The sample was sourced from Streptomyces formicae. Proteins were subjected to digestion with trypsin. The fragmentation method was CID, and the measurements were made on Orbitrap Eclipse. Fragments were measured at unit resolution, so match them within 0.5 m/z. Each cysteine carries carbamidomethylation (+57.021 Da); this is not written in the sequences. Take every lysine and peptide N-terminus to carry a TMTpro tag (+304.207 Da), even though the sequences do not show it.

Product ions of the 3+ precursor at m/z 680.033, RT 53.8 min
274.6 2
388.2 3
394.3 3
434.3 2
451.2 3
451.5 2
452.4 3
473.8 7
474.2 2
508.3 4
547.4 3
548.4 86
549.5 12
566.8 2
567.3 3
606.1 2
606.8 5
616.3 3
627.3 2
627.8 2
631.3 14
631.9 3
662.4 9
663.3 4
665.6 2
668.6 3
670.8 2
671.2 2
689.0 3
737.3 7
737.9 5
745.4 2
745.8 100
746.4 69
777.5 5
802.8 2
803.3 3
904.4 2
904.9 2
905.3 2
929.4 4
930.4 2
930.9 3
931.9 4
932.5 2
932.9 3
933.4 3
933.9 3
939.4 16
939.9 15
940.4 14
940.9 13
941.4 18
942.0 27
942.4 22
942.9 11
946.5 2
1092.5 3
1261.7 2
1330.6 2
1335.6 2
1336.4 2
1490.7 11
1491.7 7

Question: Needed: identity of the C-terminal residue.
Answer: Lysine, written K.

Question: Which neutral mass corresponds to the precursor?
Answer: 2037.077 Da [(m/z − 1.00728) × 3].

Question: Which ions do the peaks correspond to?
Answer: 451.2 (y1 +K), 548.4 (y2 +P), 777.5 (y4 +ND), 1092.5 (y6 +WE), 803.3 (y10(2+)), 946.5 (b5), 473.8 (b5(2+)), 1261.7 (b7 +WE), 631.3 (b7(2+)), 1490.7 (b9 +ND), 745.8 (b9(2+)), 549.5 (y2+i), 1491.7 (b9+i)

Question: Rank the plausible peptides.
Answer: ERNLEWENDPK, very strong, 99%

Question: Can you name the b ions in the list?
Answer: b5, b7 and b9.

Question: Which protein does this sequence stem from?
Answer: SPOR domain-containing protein (KY5_2265c, A0A291Q715), residues 54 to 64.

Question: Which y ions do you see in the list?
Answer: y1, y2, y4, y6 and y10.